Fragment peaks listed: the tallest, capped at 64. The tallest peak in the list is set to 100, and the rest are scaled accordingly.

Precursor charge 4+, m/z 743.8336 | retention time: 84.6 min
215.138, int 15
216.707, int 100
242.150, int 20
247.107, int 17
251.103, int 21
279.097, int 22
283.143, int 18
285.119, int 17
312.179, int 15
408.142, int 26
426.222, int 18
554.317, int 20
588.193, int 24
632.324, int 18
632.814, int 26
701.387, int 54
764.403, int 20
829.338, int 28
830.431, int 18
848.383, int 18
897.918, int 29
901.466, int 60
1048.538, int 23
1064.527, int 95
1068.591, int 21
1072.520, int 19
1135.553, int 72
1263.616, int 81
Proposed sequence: NDQDDLQWYTANNMGAAYAEFKNHR
Reliability: almost certain
Competing matches: none in contention
Formula: C128H182N38O43S
Calculated mass: 2971.2944 Da
Error: +3.7 ppm
Bonds covered: 12 of 24
Measured neutral mass: 2971.305 Da
Ions assigned: {"242.150": "internal LQ", "312.179": "y2", "426.222": "y3", "554.317": "y4", "588.193": "b5", "632.324": "y11++", "701.387": "y5", "829.338": "b7", "830.431": "y6", "897.918": "y16++", "901.466": "y7", "1064.527": "y8", "1135.553": "y9", "1263.616": "y11"}

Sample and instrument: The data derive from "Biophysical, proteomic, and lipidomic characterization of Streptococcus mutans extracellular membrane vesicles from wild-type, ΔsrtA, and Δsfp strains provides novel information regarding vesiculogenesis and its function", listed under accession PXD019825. Species: Streptococcus mutans serotype C. enzyme=trypsin. The spectra were recorded on Q Exactive HF.